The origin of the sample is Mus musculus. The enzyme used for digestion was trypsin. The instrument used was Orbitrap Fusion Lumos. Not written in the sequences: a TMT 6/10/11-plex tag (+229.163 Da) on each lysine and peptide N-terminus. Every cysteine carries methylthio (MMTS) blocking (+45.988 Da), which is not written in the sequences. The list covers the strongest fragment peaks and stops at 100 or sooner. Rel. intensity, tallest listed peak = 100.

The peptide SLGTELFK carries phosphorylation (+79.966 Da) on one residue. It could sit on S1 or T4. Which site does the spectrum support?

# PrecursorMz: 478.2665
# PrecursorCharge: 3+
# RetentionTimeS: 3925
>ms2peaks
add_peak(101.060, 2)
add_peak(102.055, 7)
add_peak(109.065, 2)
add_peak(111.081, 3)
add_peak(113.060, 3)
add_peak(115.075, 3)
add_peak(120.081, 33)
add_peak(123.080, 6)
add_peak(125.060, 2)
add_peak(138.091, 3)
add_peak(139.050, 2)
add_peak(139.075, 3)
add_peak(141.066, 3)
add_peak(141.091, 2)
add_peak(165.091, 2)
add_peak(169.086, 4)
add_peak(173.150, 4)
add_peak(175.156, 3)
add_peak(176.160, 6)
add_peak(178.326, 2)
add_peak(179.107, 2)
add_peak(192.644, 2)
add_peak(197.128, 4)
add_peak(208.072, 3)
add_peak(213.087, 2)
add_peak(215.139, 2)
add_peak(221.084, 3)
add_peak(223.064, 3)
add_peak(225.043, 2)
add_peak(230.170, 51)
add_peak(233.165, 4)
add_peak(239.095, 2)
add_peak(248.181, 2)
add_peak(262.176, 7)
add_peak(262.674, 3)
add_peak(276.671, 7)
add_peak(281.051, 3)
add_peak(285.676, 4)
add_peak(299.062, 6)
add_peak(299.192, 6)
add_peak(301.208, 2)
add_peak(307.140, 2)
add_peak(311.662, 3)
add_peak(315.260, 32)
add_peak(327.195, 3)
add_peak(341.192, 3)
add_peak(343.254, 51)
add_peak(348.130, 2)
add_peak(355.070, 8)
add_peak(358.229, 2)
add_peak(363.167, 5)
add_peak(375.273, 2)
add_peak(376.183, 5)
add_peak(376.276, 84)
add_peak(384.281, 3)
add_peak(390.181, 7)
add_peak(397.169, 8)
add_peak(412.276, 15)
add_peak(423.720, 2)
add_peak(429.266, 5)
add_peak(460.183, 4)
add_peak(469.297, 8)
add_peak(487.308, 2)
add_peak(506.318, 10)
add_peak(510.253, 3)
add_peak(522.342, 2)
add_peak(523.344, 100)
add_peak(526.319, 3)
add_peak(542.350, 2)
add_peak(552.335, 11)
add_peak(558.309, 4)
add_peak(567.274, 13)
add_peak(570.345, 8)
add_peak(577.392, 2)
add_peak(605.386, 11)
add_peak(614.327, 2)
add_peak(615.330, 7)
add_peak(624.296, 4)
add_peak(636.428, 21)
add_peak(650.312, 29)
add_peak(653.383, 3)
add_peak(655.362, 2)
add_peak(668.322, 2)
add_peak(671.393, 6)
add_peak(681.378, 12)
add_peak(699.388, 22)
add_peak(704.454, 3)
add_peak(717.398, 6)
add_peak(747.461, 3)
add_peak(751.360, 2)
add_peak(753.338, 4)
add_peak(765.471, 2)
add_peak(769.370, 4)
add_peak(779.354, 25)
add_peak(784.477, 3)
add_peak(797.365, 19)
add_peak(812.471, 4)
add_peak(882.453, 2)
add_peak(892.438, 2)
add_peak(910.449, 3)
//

S1 is the modified position, so the peptide reads S[Phospho]LGTELFK. b1 at 397.169, b2 at 510.253 and b3 at 567.274 can be explained by S1 but not by T4.

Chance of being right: 99%
Ion assignments: {"376.276": "y1", "523.344": "y2", "262.176": "y2²⁺", "636.428": "y3", "765.471": "y4", "397.169": "b1", "510.253": "b2", "567.274": "b3", "668.322": "b4", "797.365": "b5", "910.449": "b6", "506.318": "y2-NH3", "747.461": "y4-H2O", "412.276": "b2-H3PO4", "469.297": "b3-H3PO4", "570.345": "b4-H3PO4", "650.312": "b4-H2O", "699.388": "b5-H3PO4", "779.354": "b5-H2O", "812.471": "b6-H3PO4", "892.438": "b6-H2O", "769.370": "a5", "882.453": "a6", "102.055": "immonium E", "120.081": "immonium F", "230.170": "whole tag"}